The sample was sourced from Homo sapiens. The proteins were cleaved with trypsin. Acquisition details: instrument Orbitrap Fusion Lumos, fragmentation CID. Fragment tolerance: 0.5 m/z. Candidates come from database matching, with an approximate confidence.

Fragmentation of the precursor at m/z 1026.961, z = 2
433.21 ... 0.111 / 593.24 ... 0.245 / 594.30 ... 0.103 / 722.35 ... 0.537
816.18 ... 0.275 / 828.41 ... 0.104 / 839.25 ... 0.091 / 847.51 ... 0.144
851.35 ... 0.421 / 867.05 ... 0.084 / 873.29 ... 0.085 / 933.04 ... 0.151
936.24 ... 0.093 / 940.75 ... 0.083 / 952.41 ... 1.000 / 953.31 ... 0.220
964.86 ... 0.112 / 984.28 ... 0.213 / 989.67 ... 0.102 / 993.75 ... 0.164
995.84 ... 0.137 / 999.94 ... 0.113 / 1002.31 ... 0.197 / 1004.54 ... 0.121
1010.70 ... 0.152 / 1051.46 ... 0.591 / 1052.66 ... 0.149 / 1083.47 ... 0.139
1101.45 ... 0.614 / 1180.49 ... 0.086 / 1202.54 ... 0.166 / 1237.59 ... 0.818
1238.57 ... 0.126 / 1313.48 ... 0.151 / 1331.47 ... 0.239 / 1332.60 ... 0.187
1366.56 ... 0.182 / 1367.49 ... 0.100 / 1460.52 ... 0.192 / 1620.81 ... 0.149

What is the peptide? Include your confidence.
DIDDDLEGEVTEEC(cam)GK(tmt), probability 99%

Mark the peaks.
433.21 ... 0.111 y2 / 593.24 ... 0.245 y3 / 594.30 ... 0.103 y3 iso1 / 722.35 ... 0.537 y4
816.18 ... 0.275 b7 / 828.41 ... 0.104 none / 839.25 ... 0.091 none / 847.51 ... 0.144 none
851.35 ... 0.421 y5 / 867.05 ... 0.084 none / 873.29 ... 0.085 b8 / 933.04 ... 0.151 none
936.24 ... 0.093 none / 940.75 ... 0.083 none / 952.41 ... 1.000 y6 / 953.31 ... 0.220 y6 iso1
964.86 ... 0.112 none / 984.28 ... 0.213 b9-H2O / 989.67 ... 0.102 none / 993.75 ... 0.164 none
995.84 ... 0.137 none / 999.94 ... 0.113 none / 1002.31 ... 0.197 b9 / 1004.54 ... 0.121 none
1010.70 ... 0.152 none / 1051.46 ... 0.591 y7 / 1052.66 ... 0.149 y7 iso1 / 1083.47 ... 0.139 b10-H2O
1101.45 ... 0.614 b10 / 1180.49 ... 0.086 y8 / 1202.54 ... 0.166 b11 / 1237.59 ... 0.818 y9
1238.57 ... 0.126 y9 iso1 / 1313.48 ... 0.151 b12-H2O / 1331.47 ... 0.239 b12 / 1332.60 ... 0.187 b12 iso1
1366.56 ... 0.182 y10 / 1367.49 ... 0.100 y10 iso1 / 1460.52 ... 0.192 b13 / 1620.81 ... 0.149 none

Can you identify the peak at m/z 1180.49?
The annotation at m/z 1180.49 is y8, which stands for the last 8 residues (EVTEECGK), charge 1+.

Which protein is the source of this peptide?
Poly(U)-binding-splicing factor PUF60 (PUF60, Q9UHX1), residues 474 to 489.